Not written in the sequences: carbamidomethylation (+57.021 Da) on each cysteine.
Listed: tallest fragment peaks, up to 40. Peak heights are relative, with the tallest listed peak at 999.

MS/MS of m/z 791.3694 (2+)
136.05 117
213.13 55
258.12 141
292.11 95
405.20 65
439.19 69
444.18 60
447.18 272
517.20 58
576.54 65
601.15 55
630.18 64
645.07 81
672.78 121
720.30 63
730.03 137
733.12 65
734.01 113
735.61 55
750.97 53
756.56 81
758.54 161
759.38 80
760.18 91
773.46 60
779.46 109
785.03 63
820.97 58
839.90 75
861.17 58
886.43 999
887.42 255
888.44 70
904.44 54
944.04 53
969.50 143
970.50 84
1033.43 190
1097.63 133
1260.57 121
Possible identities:
- TGVYQM(+15.99)PNLDTGNR, medium, 75%
Peaks accounted for:
136.05 immonium Y
258.12 b_3+
447.18 y_4+
517.20 y_9++
886.43 y_8+
887.42 y_8+ 13C
1033.43 y_9+

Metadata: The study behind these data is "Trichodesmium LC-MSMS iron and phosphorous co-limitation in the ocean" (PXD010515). Source organism: Trichodesmium erythraeum IMS101. Conditions of this sample: strain: IMS101. Proteins were cut into peptides with trypsin. MS/MS acquired on Orbitrap Fusion. Fragment m/z values are accurate only to about 0.5.